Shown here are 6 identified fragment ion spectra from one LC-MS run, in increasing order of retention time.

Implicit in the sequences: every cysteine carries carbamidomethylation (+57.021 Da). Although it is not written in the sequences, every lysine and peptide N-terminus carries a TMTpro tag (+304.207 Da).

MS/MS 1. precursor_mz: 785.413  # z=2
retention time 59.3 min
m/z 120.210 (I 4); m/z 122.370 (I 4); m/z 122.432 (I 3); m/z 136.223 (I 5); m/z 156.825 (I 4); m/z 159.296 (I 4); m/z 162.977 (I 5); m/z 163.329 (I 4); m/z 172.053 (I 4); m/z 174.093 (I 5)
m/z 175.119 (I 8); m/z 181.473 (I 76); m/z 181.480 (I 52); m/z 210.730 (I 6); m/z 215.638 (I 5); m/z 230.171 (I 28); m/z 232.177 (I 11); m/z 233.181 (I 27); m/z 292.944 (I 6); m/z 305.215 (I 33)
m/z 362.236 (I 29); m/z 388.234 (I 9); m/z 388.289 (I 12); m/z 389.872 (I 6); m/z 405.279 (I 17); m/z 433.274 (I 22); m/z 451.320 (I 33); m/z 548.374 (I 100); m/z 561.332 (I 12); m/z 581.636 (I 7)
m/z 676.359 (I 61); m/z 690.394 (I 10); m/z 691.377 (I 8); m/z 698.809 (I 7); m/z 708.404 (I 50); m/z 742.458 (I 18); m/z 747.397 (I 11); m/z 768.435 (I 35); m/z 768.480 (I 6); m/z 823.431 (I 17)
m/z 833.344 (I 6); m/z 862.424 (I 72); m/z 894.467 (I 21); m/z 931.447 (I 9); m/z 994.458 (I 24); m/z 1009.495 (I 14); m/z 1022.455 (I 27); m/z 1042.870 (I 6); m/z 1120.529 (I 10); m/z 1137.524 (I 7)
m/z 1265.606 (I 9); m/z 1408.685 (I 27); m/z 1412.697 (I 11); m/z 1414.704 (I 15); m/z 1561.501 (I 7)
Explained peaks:
451.320: y1
548.374: y2
708.404: y3
823.431: y4
894.467: y5
1009.495: y6
362.236: b1
433.274: b2
561.332: b3
676.359: b4
747.397: b5
862.424: b6
1022.455: b7
690.394: y3-18
691.377: y3-17
1120.529: y7-17
405.279: a2
994.458: a7
305.215: cleaved tag
Proposed sequence: GAQN[Deamidated]ADCPK (99%)
PTMs: deamidation on N4
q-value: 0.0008
Protein match: Isoaspartyl peptidase/L-asparaginase (Asrgl1, Q8C0M9)
Position in protein: 173-181

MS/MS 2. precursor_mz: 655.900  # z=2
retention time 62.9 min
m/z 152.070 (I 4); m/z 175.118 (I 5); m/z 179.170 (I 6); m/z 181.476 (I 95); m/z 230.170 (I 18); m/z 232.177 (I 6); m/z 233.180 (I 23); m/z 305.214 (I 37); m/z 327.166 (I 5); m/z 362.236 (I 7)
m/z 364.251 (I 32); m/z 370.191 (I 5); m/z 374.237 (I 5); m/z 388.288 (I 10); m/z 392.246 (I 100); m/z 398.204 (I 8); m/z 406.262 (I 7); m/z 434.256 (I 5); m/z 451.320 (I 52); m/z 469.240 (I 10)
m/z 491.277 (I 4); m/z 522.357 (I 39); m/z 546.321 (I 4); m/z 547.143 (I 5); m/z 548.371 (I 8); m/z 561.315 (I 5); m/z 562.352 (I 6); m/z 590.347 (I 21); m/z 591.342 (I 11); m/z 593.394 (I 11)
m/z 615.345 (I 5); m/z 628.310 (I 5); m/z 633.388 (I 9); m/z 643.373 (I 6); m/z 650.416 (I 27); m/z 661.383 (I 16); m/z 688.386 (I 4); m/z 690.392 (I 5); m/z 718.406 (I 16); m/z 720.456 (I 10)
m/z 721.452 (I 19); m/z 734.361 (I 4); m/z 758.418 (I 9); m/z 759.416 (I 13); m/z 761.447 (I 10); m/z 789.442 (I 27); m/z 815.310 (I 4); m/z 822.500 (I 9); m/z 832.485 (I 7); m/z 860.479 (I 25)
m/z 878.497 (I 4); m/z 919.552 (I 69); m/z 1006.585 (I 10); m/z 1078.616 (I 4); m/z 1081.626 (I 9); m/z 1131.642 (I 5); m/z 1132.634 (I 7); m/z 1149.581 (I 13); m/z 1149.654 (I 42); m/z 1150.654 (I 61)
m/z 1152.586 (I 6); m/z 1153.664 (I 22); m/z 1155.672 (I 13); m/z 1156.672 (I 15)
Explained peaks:
451.320: y1
522.357: y2
593.394: y3
650.416: y4
721.452: y5
822.500: y6
919.552: y7
392.246: b1
590.347: b3
661.383: b4
718.406: b5
789.442: b6
860.479: b7
633.388: y4-17
643.373: b4-18
364.251: a1
562.352: a3
761.447: a6
832.485: a7
327.166: PTAG internal
398.204: PTAGA internal
469.240: PTAGAA internal
305.214: cleaved tag
Proposed sequence: SPTAGAAK (99%)
PTMs: only the fixed ones
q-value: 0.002

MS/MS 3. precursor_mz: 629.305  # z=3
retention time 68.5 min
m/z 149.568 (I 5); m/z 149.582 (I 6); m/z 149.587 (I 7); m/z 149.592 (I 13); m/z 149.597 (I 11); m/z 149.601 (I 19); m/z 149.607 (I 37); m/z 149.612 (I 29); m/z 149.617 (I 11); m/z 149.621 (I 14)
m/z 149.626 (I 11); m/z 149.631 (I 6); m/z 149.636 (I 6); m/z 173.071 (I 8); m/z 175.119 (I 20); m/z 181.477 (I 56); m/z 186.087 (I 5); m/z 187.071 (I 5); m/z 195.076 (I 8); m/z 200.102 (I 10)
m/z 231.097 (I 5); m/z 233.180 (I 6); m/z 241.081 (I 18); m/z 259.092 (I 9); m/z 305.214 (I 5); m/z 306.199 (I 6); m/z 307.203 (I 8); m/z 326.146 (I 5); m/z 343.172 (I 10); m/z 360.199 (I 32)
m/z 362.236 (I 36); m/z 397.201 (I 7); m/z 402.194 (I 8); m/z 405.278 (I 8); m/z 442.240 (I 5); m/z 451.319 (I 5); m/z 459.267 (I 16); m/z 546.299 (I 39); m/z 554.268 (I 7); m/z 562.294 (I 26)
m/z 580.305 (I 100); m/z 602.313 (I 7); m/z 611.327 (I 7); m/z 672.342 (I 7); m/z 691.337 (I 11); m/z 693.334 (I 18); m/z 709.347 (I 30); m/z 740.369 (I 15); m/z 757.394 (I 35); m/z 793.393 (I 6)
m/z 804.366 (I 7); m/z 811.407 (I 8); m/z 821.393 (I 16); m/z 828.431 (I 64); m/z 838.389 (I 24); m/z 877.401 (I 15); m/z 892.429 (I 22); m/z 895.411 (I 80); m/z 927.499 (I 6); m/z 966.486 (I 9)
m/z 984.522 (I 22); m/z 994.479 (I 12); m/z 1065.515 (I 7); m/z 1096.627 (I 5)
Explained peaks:
175.119: y1
360.199: y3
459.267: y4
546.299: y5
693.334: y6
821.393: y7
892.429: y8
362.236: b1
580.305: b2
709.347: b3
838.389: b4
895.411: b5
994.479: b6
1065.515: b7
343.172: y3-17
442.240: y4-17
757.394: y7-64
804.366: y7-17
402.194: y7-18^2
828.431: y8-64
927.499: y9-64
984.522: y10-64
562.294: b2-18
691.337: b3-18
877.401: b5-18
966.486: a6
186.087: GQ internal
187.071: EG internal
200.102: AQ internal
231.097: EE-28 internal
241.081: EE-18 internal
259.092: EE internal
305.214: cleaved tag
Proposed sequence: GW[Dioxidation]EEGVAQM[Oxidation]SVGQR (90%)
PTMs: dioxidation on W2 and oxidation on M9
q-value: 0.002

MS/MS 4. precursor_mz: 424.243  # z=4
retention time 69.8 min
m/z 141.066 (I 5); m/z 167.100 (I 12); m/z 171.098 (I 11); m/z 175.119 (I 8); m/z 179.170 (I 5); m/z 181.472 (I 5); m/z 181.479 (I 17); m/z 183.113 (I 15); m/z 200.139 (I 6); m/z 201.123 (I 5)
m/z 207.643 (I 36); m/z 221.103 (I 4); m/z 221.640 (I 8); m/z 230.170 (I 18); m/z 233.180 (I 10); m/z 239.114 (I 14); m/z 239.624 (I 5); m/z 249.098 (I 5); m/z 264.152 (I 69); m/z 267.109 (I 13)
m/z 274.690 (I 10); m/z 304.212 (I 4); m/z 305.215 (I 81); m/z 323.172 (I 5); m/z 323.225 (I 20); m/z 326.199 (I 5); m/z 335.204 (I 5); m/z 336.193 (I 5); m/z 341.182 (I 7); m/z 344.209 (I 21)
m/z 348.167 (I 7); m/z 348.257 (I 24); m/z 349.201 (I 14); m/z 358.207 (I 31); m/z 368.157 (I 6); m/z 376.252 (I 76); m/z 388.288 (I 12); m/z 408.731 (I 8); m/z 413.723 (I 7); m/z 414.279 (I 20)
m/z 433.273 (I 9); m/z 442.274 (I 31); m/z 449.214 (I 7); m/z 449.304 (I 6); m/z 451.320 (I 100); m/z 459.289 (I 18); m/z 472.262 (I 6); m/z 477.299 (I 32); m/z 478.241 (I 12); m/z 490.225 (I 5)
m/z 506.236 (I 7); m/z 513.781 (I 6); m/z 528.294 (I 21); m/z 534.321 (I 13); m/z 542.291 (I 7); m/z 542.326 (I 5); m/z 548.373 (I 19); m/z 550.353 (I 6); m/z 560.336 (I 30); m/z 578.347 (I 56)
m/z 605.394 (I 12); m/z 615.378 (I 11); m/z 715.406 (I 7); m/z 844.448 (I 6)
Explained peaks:
451.320: y1
548.373: y2
274.690: y2^2
605.394: y3
376.252: b1
477.299: b2
578.347: b3
715.406: b4
358.207: b4^2
844.448: b5
459.289: b2-18
560.336: b3-18
349.201: b4-18^2
413.723: b5-18^2
348.257: a1
449.304: a2
550.353: a3
221.103: TH-18 internal
239.114: TH internal
249.098: HE-18 internal
267.109: HE internal
368.157: THE internal
305.215: cleaved tag
Proposed sequence: ATTHEIMGPK selected as M+1 (90%)
PTMs: only the fixed ones
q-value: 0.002

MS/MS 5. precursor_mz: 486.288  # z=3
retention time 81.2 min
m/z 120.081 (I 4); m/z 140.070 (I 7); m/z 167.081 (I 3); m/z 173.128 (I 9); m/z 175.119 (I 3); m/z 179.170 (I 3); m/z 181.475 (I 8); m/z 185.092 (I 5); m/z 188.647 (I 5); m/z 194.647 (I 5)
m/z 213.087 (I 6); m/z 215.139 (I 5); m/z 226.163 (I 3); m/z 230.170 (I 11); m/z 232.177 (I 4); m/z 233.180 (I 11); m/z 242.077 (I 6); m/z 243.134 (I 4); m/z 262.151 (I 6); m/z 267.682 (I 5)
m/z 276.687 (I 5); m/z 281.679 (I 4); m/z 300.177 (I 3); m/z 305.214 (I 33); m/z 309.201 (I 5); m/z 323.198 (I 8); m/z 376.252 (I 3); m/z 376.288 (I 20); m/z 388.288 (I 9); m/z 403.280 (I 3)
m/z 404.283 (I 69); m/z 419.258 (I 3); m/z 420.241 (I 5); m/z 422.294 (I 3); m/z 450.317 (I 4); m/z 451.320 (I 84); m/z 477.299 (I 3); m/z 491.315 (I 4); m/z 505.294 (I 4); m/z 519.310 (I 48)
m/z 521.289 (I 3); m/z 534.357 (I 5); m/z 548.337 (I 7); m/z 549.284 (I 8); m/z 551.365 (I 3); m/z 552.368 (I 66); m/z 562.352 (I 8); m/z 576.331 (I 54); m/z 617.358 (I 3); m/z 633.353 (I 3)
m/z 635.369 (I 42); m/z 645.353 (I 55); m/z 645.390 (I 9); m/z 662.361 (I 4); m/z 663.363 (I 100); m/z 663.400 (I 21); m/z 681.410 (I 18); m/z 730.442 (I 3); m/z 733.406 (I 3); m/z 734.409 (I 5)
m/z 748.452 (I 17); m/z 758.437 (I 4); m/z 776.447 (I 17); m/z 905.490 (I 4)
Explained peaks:
451.320: y1
226.163: y1^2
552.368: y2
276.687: y2^2
681.410: y3
404.283: b1
519.310: b2
576.331: b3
663.363: b4
776.447: b5
905.490: b6
534.357: y2-18
267.682: y2-18^2
663.400: y3-18
645.353: b4-18
758.437: b5-18
376.288: a1
491.315: a2
548.337: a3
635.369: a4
748.452: a5
215.139: LE-28 internal
243.134: LE internal
305.214: cleaved tag
Proposed sequence: VN[Deamidated]GSLETK (99%)
PTMs: deamidation on N2
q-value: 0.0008
Protein match: Non-selective voltage-gated ion channel VDAC1 (Vdac1, Q60932)
Position in protein: 67-74

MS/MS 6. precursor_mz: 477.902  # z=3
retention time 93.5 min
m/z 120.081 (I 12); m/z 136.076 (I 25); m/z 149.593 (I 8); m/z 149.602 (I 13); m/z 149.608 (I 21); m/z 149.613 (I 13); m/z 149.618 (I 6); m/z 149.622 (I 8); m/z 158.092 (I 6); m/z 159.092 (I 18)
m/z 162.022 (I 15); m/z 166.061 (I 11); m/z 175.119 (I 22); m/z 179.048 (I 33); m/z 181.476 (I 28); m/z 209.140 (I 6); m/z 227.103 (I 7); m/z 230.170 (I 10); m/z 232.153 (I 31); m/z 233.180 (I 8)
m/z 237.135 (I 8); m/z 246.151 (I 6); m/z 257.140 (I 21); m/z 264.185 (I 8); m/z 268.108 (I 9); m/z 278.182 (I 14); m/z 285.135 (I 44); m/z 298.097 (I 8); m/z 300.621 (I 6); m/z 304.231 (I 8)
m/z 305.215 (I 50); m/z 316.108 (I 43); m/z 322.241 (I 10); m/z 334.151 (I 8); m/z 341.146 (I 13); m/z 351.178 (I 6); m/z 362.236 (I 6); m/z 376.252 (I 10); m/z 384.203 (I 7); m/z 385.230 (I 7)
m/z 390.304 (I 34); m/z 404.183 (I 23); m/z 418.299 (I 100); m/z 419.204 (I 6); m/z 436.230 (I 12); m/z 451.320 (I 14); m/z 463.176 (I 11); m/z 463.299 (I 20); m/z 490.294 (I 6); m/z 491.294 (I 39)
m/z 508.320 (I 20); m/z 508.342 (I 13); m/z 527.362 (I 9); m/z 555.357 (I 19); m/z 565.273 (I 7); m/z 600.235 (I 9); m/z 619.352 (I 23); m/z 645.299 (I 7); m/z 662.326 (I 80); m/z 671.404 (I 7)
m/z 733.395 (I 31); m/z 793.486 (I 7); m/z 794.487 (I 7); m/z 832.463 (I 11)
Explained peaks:
179.048: y1
316.108: y2
463.176: y3
600.235: y4
300.621: y4^2
491.294: b1
619.352: b2
733.395: b3
832.463: b4
298.097: y2-18
463.299: a1
351.178: NVH internal
384.203: VHF internal
120.081: imm(F)
159.092: imm(W)
305.215: cleaved tag
Proposed sequence: WQNVHFHC (99%)
PTMs: only the fixed ones
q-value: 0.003

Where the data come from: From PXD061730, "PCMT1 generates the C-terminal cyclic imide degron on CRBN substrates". Species in the dataset: Homo sapiens and Mus musculus. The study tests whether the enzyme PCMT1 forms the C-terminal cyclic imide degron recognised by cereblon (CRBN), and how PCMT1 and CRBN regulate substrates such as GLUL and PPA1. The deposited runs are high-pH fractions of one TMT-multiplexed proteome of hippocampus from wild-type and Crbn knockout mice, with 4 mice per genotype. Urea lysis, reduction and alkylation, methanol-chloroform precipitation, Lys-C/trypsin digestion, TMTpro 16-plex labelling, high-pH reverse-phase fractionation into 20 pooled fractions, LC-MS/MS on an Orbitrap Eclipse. Conditions of this sample: run type: fraction series; material: hippocampus; tmt channels: wild type and Crbn knockout mice (4 each); fraction: 10. Proteins were cut into peptides with trypsin. Fragmentation by HCD; spectra measured on Orbitrap Eclipse.